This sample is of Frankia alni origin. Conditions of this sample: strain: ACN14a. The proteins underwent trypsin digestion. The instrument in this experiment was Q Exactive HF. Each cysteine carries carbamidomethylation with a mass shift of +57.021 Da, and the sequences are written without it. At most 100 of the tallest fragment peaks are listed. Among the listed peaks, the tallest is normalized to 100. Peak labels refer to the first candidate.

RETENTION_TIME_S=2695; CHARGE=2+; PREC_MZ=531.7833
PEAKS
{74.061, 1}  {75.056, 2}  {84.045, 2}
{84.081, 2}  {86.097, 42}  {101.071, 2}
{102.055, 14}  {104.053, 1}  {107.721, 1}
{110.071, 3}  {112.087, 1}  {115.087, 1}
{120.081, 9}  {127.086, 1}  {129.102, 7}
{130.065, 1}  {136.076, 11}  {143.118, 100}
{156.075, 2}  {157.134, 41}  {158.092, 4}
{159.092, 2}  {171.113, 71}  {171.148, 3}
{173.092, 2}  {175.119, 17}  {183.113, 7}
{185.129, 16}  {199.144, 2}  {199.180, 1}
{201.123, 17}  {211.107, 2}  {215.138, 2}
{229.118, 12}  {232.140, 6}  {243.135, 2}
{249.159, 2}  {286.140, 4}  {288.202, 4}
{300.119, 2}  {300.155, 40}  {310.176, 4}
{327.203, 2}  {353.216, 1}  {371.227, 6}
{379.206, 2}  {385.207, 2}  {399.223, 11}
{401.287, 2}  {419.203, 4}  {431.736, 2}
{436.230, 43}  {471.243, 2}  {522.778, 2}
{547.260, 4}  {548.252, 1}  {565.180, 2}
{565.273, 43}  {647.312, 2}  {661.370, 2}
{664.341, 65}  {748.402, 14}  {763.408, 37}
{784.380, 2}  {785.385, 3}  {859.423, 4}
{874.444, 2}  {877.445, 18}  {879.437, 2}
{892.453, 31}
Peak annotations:
* 175.119 = y(1) +R
* 232.140 = y(2) +G
* 379.206 = y(3) +F
* 436.230 = y(4) +G
* 565.273 = y(5) +E
* 664.341 = y(6) +V
* 763.408 = y(7) +V
* 892.453 = y(8) +E
* 171.113 = b(2) +GI
* 300.155 = b(3) +E
* 399.223 = b(4) +V
* 158.092 = y(1)-17
* 419.203 = y(4)-17
* 547.260 = y(5)-18
* 548.252 = y(5)-17
* 647.312 = y(6)-17
* 874.444 = y(8)-18
* 143.118 = a(2)
* 371.227 = a(4)
* 522.778 = parent-18^2+
* 171.148 = internal VV-28
* 199.144 = internal VV
* 201.123 = internal EV-28
* 211.107 = internal EV-18
* 215.138 = internal IE-28
* 229.118 = internal EV
* 243.135 = internal IE
* 286.140 = internal VEG
* 385.207 = internal VVEG
* 84.045 = E-18 immonium
* 86.097 = L/I immonium
* 102.055 = E immonium
* 112.087 = R-17 immonium
* 120.081 = F immonium
Best match: GIEVVEGFGR (secure)
Mods: none | Precursor mass error: +1.4 ppm | Bond coverage: 8 of 9 | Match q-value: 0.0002 | From protein: Dihydrolipoyl dehydrogenase (lpdA, Q0RFF4) | Residues: 110-119 | Protein's organism: Frankia alni | Residues whose order the peaks leave open: G1-I2